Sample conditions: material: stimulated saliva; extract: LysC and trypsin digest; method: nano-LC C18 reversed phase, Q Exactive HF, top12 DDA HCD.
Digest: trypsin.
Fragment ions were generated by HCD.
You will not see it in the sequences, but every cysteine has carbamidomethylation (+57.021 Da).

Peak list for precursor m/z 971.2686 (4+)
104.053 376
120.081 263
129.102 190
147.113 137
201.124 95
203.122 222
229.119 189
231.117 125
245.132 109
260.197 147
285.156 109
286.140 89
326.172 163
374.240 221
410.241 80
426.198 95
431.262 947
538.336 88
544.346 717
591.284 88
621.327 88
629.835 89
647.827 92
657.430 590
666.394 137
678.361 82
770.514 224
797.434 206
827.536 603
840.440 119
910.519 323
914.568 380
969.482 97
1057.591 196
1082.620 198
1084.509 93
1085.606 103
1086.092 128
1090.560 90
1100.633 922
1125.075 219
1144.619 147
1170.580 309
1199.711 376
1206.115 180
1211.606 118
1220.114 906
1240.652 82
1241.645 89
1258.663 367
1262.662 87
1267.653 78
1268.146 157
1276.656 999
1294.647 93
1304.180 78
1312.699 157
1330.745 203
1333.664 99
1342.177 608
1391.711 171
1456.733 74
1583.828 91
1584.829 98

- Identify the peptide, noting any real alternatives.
  KPVNVQMLFSNPLDEPVRDCVLMVEGSGLLLGNLK
Chance of being right: 0.99

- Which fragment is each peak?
  147.113  y_1
260.197  y_2
374.240  y_3
431.262  y_4
544.346  y_5
657.430  y_6
770.514  y_7
827.536  y_8
914.568  y_9
1100.633  y_11
1199.711  y_12
1330.745  y_13
1312.699  y_24^2
538.336  b_5
666.394  b_6
797.434  b_7
910.519  b_8
1057.591  b_9
1144.619  b_10
1258.663  b_11
629.835  b_11^2
678.361  b_12^2
1583.828  b_14
1090.560  b_19^2
1170.580  b_20^2
1220.114  b_21^2
1276.656  b_22^2
1342.177  b_23^2
1391.711  b_24^2
129.102  y_1-18
1082.620  y_11-18
1304.180  y_24-17^2
1240.652  b_11-18
1241.645  b_11-17
621.327  b_11-17^2
1211.606  b_21-17^2
1267.653  b_22-18^2
1268.146  b_22-17^2
1333.664  b_23-17^2
201.124  internal LD-28
203.122  internal MV-28
229.119  internal LD
231.117  internal MV
245.132  internal ML
285.156  internal LGN
286.140  internal VEG
326.172  internal PLD
410.241  internal PVNV
104.053  immonium M
120.081  immonium F
1584.829  b_14+i